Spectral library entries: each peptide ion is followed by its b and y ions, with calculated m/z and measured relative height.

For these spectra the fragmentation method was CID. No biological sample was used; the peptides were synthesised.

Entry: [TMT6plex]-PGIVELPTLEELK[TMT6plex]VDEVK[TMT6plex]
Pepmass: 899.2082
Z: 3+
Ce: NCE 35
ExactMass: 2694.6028
  376.28,67 = y1+
  384.24,20 = b2+
  475.34,33 = y2+
  497.33,53 = b3+
  588.37,13 = y6++
  596.40,27 = b4+
  604.39,87 = y3+
  644.92,33 = y7++
  709.44,53 = y8++
  719.41,33 = y4+
  725.44,73 = b5+
  773.96,13 = y9++
  818.48,40 = y5+
  830.50,13 = y10++
  838.52,80 = b6+
  881.02,87 = y11++
  929.55,100 = y12++
  939.57,40 = b13++
  986.09,27 = y13++
  989.11,47 = b14++
  1036.62,13 = b8+
  1046.62,80 = b15++
  1050.61,60 = y14++
  1100.15,53 = y15++
  1111.14,53 = b16++
  1149.71,13 = b9+
  1160.67,53 = b17++
  1175.74,27 = y6+
  1185.20,7 = y17++
  1278.75,20 = b10+
  1407.79,20 = b11+
  1417.87,13 = y8+
  1858.09,13 = y12+
$$$$

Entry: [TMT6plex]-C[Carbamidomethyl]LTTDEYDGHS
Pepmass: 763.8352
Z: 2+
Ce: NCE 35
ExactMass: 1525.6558
  243.11,3 = y2+
  300.13,9 = y3+
  354.14,1 = y6++
  390.20,7 = b1+
  415.16,4 = y4+
  462.17,2 = y8++
  503.28,15 = b2+
  569.24,8 = y10++
  578.22,12 = y5+
  604.33,13 = b3+
  705.38,28 = b4+
  707.26,33 = y6+
  711.31,100 = b10++
  820.41,50 = b5+
  822.29,5 = y7+
  923.34,5 = y8+
  949.45,36 = b6+
  1024.39,6 = y9+
  1112.51,21 = b7+
  1137.47,7 = y10+
  1227.54,60 = b8+
  1284.56,59 = b9+
$$$$

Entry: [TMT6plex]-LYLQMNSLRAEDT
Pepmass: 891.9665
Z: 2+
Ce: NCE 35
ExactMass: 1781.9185
  343.25,4 = b1+
  506.32,6 = b2+
  582.77,2 = y10++
  591.27,2 = y5+
  619.40,4 = b3+
  639.31,1 = y11++
  674.88,8 = b9++
  704.36,3 = y6+
  710.40,6 = b10++
  720.84,2 = y12++
  747.46,7 = b4+
  774.92,8 = b11++
  791.39,6 = y7+
  832.44,100 = b12++
  878.50,3 = b5+
  905.43,1 = y8+
  992.54,3 = b6+
  1036.47,4 = y9+
  1079.58,3 = b7+
  1164.53,3 = y10+
  1192.66,2 = b8+
  1277.62,2 = y11+
  1440.68,6 = y12+
$$$$

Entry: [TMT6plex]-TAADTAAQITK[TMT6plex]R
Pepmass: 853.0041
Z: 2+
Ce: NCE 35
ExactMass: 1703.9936
  331.22,10 = b1+
  402.26,14 = b2+
  473.29,13 = b3+
  508.82,2 = y7++
  532.38,8 = y2+
  559.35,58 = y8++
  588.32,90 = b4+
  616.86,4 = y9++
  633.42,11 = y3+
  652.38,3 = y10++
  687.90,5 = y11++
  689.37,11 = b5+
  746.51,11 = y4+
  760.40,15 = b6+
  765.95,21 = b11++
  831.44,50 = b7+
  874.57,9 = y5+
  945.60,17 = y6+
  959.50,12 = b8+
  1016.64,15 = y7+
  1072.58,9 = b9+
  1117.69,100 = y8+
  1173.63,6 = b10+
  1232.72,17 = y9+
  1303.75,13 = y10+
  1374.79,17 = y11+
  1530.89,14 = b11+
$$$$

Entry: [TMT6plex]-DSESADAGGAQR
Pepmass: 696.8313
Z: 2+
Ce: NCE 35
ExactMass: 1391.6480
  345.20,11 = b1+
  374.21,1 = y3+
  432.23,3 = b2+
  488.26,3 = y5+
  559.29,100 = y6+
  561.27,13 = b3+
  648.30,7 = b4+
  674.32,15 = y7+
  719.34,5 = b5+
  745.36,3 = y8+
  832.39,12 = y9+
  834.37,90 = b6+
  905.40,6 = b7+
  961.43,3 = y10+
  962.43,5 = b8+
  1019.45,4 = b9+
  1048.47,16 = y11+
  1090.48,6 = b10+
  1218.54,8 = b11+
$$$$

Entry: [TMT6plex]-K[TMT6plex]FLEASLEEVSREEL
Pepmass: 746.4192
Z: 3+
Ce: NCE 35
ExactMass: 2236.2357
  294.22,8 = b1++
  367.75,23 = b2++
  424.29,30 = b3++
  488.82,100 = b4++
  524.33,34 = b5++
  546.29,8 = y4+
  552.28,3 = y9++
  567.85,56 = b6++
  587.43,5 = b1+
  624.39,30 = b7++
  633.32,22 = y5+
  688.91,53 = b8++
  732.39,21 = y6+
  734.50,5 = b2+
  753.43,79 = b9++
  802.97,18 = b10++
  846.48,11 = b11++
  847.58,7 = b3+
  861.43,34 = y7+
  924.54,11 = b12++
  976.62,12 = b4+
  989.06,12 = b13++
  990.47,44 = y8+
  1047.66,5 = b5+
  1053.58,12 = b14++
  1103.56,15 = y9+
  1134.69,4 = b6+
  1190.59,19 = y10+
  1247.78,1 = b7+
  1261.63,18 = y11+
  1390.67,10 = y12+
  1503.75,3 = y13+
  1650.82,3 = y14+
$$$$

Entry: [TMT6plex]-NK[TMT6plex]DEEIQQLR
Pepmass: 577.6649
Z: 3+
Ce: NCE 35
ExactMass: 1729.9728
  175.12,5 = y1+
  288.20,2 = y2+
  344.21,3 = b1+
  351.24,6 = b2++
  408.75,100 = b3++
  416.26,2 = y3+
  473.27,22 = b4++
  537.80,54 = b5++
  544.32,6 = y4+
  594.34,24 = b6++
  657.40,17 = y5+
  658.37,38 = b7++
  694.39,8 = y9++
  722.40,42 = b8++
  778.94,30 = b9++
  786.45,31 = y6+
  816.50,1 = b3+
  915.49,40 = y7+
  1030.52,4 = y8+
  1187.67,1 = b6+
$$$$

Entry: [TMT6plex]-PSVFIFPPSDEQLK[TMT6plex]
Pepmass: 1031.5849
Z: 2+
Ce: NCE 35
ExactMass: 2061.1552
  376.28,4 = y1+
  414.26,7 = b2+
  489.36,3 = y2+
  513.32,16 = b3+
  571.82,11 = y8++
  617.42,23 = y3+
  645.35,3 = y9++
  660.39,38 = b4+
  746.46,26 = y4+
  773.48,52 = b5+
  775.43,5 = y11++
  824.96,5 = y12++
  861.49,4 = y5+
  920.54,95 = b6+
  948.52,9 = y6+
  1045.57,16 = y7+
  1114.65,4 = b8+
  1142.63,100 = y8+
  1201.68,2 = b9+
  1289.69,27 = y9+
  1316.71,10 = b10+
  1402.78,9 = y10+
  1445.75,3 = b11+
  1549.85,11 = y11+
  1573.81,1 = b12+
  1648.91,3 = y12+
  1686.89,3 = b13+
  1735.95,1 = y13+
$$$$

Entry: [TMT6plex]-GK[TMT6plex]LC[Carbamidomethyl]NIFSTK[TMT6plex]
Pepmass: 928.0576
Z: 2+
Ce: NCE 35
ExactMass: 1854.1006
  376.28,62 = y1+
  469.78,6 = y6++
  477.32,44 = y2+
  516.31,12 = b5++
  564.36,86 = y3+
  572.85,26 = b6++
  644.45,66 = b2+
  646.38,21 = b7++
  689.90,17 = b8++
  711.42,100 = y4+
  740.42,20 = b9++
  757.53,52 = b3+
  784.97,31 = y9++
  824.51,38 = y5+
  917.56,6 = b4+
  938.55,24 = y6+
  1031.61,64 = b5+
  1098.58,66 = y7+
  1144.69,94 = b6+
  1211.67,59 = y8+
  1291.76,85 = b7+
  1378.79,48 = b8+
  1479.84,33 = b9+
  1568.92,2 = y9+
$$$$

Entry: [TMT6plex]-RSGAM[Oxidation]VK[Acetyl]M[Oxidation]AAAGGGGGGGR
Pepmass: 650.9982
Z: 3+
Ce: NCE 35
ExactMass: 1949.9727
  230.62,2 = y6++
  237.16,1 = b2++
  265.67,1 = b3++
  287.64,2 = y8++
  289.16,1 = y3+
  323.16,1 = y9++
  346.18,3 = y4+
  358.68,2 = y10++
  374.70,4 = b5++
  386.27,3 = b1+
  403.20,5 = y5+
  424.24,4 = b6++
  460.23,9 = y6+
  467.71,2 = y12++
  473.30,1 = b2+
  509.29,49 = b7++
  517.25,25 = y7+
  552.76,7 = y13++
  574.27,100 = y8+
  582.81,25 = b8++
  601.36,4 = b4+
  602.30,12 = y14++
  618.33,28 = b9++
  645.31,34 = y9+
  653.84,13 = b10++
  675.82,5 = y15++
  689.36,32 = b11++
  711.33,4 = y16++
  716.34,46 = y10+
  717.87,24 = b12++
  739.85,3 = y17++
  746.38,10 = b13++
  748.40,3 = b5+
  774.89,4 = b14++
  783.36,6 = y18++
  787.38,41 = y11+
  803.41,5 = b15++
  831.92,9 = b16++
  847.47,10 = b6+
  860.43,5 = b17++
  888.94,51 = b18++
  934.42,16 = y12+
  1017.57,4 = b7+
  1104.52,3 = y13+
  1203.59,1 = y14+
$$$$

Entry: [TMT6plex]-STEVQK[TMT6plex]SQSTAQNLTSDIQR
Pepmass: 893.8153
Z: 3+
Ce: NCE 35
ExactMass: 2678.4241
  303.18,2 = y2+
  317.20,3 = b1+
  416.26,39 = y3+
  418.25,4 = b2+
  531.29,4 = y4+
  547.29,17 = b3+
  566.34,19 = b6++
  609.86,13 = b7++
  618.32,13 = y5+
  646.36,10 = b4+
  673.89,29 = b8++
  717.40,20 = b9++
  719.37,17 = y6+
  731.37,1 = y13++
  767.93,20 = b10++
  774.42,9 = b5+
  803.45,23 = b11++
  832.45,10 = y7+
  867.48,35 = b12++
  924.50,44 = b13++
  946.50,15 = y8+
  953.51,11 = y15++
  981.04,28 = b14++
  1017.54,10 = y16++
  1031.56,12 = b15++
  1067.08,21 = y17++
  1074.55,11 = y9+
  1131.68,6 = b6+
  1132.59,100 = b17++
  1145.59,13 = y10+
  1182.12,12 = y19++
  1189.13,5 = b18++
  1218.71,2 = b7+
  1246.64,10 = y11+
  1253.16,16 = b19++
  1333.67,12 = y12+
  1346.77,2 = b8+
  1433.80,1 = b9+
  1461.73,2 = y13+
  1548.76,7 = y14+
  1605.88,1 = b11+
$$$$

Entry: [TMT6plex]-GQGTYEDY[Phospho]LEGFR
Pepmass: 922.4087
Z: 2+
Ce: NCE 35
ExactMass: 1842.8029
  287.19,3 = b1+
  379.21,20 = y3+
  415.25,6 = b2+
  472.27,5 = b3+
  490.20,4 = y7++
  508.25,3 = y4+
  573.32,7 = b4+
  621.34,4 = y5+
  636.25,1 = y9++
  736.38,8 = b5+
  864.37,100 = y6+
  865.43,37 = b6+
  979.39,14 = y7+
  980.45,68 = b7+
  1108.43,2 = y8+
  1223.48,5 = b8+
  1271.50,9 = y9+
  1336.57,5 = b9+
  1372.55,9 = y10+
  1429.57,9 = y11+
  1465.61,20 = b10+
  1522.63,5 = b11+
  1669.70,5 = b12+
$$$$